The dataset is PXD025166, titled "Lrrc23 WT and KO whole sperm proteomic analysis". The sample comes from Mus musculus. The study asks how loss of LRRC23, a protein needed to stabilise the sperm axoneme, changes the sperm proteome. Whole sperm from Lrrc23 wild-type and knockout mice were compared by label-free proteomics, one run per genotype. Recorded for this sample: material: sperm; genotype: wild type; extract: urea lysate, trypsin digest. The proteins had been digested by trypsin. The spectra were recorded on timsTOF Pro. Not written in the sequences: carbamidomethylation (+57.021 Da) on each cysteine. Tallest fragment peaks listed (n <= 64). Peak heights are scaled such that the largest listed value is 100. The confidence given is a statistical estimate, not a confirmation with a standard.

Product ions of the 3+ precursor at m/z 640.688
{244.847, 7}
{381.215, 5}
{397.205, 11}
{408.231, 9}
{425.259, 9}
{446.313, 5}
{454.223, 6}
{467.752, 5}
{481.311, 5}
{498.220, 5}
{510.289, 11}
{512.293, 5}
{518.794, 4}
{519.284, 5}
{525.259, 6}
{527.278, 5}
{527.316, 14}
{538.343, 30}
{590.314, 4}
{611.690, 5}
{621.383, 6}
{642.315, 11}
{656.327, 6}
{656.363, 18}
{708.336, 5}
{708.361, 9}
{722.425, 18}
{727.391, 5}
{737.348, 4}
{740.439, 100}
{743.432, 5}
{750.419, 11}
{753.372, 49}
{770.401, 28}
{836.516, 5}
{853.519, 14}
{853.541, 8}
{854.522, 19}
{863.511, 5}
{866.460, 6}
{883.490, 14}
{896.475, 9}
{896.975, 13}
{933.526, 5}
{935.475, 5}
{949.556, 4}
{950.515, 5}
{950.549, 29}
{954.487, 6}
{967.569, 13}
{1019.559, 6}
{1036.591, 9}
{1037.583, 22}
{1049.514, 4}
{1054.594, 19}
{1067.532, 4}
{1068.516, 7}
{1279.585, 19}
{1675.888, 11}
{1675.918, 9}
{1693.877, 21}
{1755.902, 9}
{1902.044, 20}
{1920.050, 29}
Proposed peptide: KVEGLENLSN[Ammonia-loss]LTTLHLR
Certainty: 0.40
Not ruled out: KVEGLEN[Ammonia-loss]LSNLTTLHLR (0.15)
The peaks do not settle the modification site.
Neutral mass: 1919.042 Da
Ions assigned (best match): 397.205 [b4-NH3] | 408.231 [y3-NH3] | 425.259 [y3] | 510.289 [b5-NH3] | 519.284 [y9++] | 525.259 [b10-H2O++] | 527.316 [b5] | 538.343 [y4] | 621.383 [y5-H2O] | 656.363 [b6] | 722.425 [y6-H2O] | 740.439 [y6] | 753.372 [b7-NH3] | 770.401 [b7] | 853.519 [y7] | 866.460 [b8-NH3] | 883.490 [b8] | 896.475 [y16++] | 896.975 [y16++ isotope] | 933.526 [y8-NH3] | 950.549 [y8] | 1019.559 [y9-H2O] | 1037.583 [y9] | 1049.514 [b10-H2O] | 1067.532 [b10] | 1675.888 [y15-NH3] | 1920.050 [prec]